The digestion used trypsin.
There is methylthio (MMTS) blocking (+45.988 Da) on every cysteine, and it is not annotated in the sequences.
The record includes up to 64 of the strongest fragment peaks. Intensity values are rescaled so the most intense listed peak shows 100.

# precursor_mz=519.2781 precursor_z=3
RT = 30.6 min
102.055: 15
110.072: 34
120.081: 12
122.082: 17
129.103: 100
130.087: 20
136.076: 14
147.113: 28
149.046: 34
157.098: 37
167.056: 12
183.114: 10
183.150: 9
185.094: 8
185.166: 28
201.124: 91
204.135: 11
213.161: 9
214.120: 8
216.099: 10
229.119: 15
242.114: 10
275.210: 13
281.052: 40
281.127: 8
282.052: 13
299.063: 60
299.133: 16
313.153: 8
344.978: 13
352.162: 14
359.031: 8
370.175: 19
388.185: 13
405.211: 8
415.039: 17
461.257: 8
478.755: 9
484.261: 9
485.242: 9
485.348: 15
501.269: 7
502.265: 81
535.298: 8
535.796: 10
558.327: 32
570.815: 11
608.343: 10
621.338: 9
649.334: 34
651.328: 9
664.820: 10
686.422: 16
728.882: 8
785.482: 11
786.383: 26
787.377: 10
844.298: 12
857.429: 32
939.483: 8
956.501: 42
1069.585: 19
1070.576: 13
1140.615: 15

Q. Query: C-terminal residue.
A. Lysine (K)

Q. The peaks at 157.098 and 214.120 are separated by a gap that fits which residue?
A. The spacing of 57.022 matches glycine (G), whose residue mass is 57.021.

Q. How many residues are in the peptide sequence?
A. Residue count: 16.

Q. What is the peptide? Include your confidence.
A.
1. VGGTTAIVAHFPSNGK | 0.99

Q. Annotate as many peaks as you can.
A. 110.072 [imm(H)], 120.081 [imm(F)], 129.103 [a2], 130.087 [y1-NH3], 147.113 [y1], 157.098 [b2], 185.094 [PS internal], 185.166 [IV-CO internal], 204.135 [y2], 213.161 [IV internal], 214.120 [b3], 216.099 [GGT internal], 388.185 [y4-NH3], 405.211 [y4], 478.755 [y9²⁺], 485.242 [y5-NH3], 502.265 [y5], 535.298 [y10²⁺], 535.796 [y10²⁺ isotope], 570.815 [y11²⁺], 621.338 [y12²⁺], 649.334 [y6], 728.882 [y15²⁺], 786.383 [y7], 857.429 [y8], 939.483 [y9-NH3], 956.501 [y9], 1069.585 [y10], 1140.615 [y11]